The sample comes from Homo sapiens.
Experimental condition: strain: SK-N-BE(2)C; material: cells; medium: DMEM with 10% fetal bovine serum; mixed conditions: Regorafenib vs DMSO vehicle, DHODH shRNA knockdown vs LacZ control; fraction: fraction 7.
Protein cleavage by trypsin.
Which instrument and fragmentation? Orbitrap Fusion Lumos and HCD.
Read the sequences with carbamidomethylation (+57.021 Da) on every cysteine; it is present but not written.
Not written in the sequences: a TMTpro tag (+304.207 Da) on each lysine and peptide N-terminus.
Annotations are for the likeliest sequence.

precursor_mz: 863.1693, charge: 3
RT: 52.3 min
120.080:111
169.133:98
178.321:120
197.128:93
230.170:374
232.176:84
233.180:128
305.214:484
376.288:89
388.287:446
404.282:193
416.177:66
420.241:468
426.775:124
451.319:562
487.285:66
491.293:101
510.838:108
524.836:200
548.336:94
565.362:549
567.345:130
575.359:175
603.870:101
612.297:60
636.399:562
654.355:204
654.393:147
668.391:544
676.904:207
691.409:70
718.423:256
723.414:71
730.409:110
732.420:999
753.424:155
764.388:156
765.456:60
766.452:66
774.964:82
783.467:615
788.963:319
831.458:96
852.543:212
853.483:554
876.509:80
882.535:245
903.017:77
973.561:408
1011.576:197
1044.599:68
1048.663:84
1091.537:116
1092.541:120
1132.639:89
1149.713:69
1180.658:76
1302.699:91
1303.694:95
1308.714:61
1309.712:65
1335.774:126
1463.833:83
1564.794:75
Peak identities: 451.319 is y1 +K, 565.362 is y2 +N, 636.399 is y3 +A, 783.467 is y4 +F, 882.535 is y5 +V, 1011.576 is y6 +E, 420.241 is b1 +D, 852.543 is b2 +K, 426.775 is b2^2+, 1048.663 is b4 +PV, 524.836 is b4^2+, 1149.713 is b5 +T, 575.359 is b5^2+, 603.870 is b6^2+ +G, 1335.774 is b7 +E, 668.391 is b7^2+, 1463.833 is b8 +Q, 732.420 is b8^2+, 788.963 is b9^2+ +I, 853.483 is b10^2+ +E, 903.017 is b11^2+ +V, 548.336 is y2-NH3, 765.456 is y4-H2O, 723.414 is b8-H2O^2+, 169.133 is int(PV-CO), 197.128 is int(PV), 416.177 is int(TGEQ), 612.297 is int(PVTGEQ), 120.080 is imm(F), 305.214 is intact tag
First choice: DKPVTGEQIEVFANK
Reliability: 0.99
Not ruled out: n/a
Mods: only the fixed ones
Theoretical neutral mass: 2586.4839 Da
Precursor mass error: +0.8 ppm
Explained intensity: 63%
Cleavages seen: 13 of 14
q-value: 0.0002
Source protein: THO complex subunit 1 (THOC1, Q96FV9)
Taxon: Homo sapiens
Observed mass: 2586.486 Da
Stretches of unproven order: P3-V4